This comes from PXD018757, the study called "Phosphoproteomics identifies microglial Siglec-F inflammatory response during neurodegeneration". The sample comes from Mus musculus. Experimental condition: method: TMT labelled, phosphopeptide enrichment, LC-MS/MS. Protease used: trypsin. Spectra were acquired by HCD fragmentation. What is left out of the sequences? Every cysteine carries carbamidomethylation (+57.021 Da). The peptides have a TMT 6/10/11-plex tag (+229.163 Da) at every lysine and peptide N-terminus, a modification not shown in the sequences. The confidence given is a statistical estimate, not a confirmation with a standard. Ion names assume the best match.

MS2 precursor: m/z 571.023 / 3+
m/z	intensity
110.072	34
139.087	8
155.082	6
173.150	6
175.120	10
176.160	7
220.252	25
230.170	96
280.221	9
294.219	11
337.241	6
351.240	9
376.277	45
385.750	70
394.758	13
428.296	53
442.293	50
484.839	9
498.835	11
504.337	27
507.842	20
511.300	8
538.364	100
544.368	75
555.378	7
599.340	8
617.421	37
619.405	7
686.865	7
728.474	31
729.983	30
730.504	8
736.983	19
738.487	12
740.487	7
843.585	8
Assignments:
230.170,whole tag
294.219,b1++
351.240,b2++
376.277,y1+
385.750,b3-H3PO4++
442.293,b4-H3PO4++
498.835,b5-H3PO4++
504.337,y2+
538.364,prec-H3PO4+++
555.378,b6-H3PO4++
617.421,y3+
619.405,b7-H3PO4++
730.504,y4+
843.585,y5+
Top hit: KNS[+79.9663]ILLQK (confident, 99%)
Mods: phosphorylation on S3
Chemical formula: C66[13C]12H139N15[15N]3O21P
Theoretical neutral mass: 1710.0413 Da
Explained intensity: 55%
Bond coverage: 7 of 7
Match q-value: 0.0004
Source protein: Potassium/sodium hyperpolarization-activated cyclic nucleotide-gated channel 1 (Hcn1, O88704)
Location: 586-593
Precursor neutral mass: 1710.047 Da